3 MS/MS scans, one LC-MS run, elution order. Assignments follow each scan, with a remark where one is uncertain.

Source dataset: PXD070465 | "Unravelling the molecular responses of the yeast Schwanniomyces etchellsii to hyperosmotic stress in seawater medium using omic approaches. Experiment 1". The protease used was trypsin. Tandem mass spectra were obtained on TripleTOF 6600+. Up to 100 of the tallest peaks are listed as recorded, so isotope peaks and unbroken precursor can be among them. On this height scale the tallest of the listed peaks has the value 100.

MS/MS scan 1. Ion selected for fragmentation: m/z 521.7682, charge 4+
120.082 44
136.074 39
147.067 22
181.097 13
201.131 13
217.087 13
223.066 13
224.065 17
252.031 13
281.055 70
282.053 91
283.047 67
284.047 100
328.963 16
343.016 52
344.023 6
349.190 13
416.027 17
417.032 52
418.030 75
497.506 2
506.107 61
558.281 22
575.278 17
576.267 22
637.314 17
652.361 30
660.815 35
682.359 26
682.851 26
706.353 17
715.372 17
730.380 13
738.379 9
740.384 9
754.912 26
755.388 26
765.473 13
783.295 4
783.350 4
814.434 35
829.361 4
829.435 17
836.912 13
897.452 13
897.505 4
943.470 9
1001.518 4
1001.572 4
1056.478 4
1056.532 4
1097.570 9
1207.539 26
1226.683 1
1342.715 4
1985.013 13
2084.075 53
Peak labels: 715.372 y5, 814.434 y6, 1097.570 y8, 754.912 y12^2, 1985.013 y16, 576.267 b5, 136.074 imm(Y)
Match: VPTDYPADKPWVYNYKK (toss-up, 50%); or another sequence or form (toss-up, 50%)

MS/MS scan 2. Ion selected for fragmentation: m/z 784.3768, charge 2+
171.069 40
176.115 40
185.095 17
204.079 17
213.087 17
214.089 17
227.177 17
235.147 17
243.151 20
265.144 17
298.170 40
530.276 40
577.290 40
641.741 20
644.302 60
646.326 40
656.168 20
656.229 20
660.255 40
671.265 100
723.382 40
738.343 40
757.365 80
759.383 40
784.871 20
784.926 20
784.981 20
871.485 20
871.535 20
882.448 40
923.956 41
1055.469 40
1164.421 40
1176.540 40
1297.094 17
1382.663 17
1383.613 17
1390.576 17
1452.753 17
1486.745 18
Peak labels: nothing assigned
Match: none found

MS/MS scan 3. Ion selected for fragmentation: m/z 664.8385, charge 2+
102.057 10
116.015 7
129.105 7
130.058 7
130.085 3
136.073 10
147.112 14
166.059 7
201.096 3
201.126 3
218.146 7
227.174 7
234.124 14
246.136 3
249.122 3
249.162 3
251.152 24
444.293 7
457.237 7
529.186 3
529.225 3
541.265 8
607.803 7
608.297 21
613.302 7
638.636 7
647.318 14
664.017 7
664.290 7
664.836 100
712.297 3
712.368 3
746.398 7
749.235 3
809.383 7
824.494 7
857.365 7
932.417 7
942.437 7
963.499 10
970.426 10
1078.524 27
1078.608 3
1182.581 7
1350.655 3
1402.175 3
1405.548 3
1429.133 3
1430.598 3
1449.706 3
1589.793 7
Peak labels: 147.112 y1, 963.499 y7, 1078.524 y8, 608.297 y9^2, 251.152 b2, 970.426 b7, 1182.581 b9, 130.085 y1-NH3, 664.836 p^2, 136.073 imm(Y)
Match: LHDYFMYLVK (likely, 80%); or another sequence or form (long shot, 20%)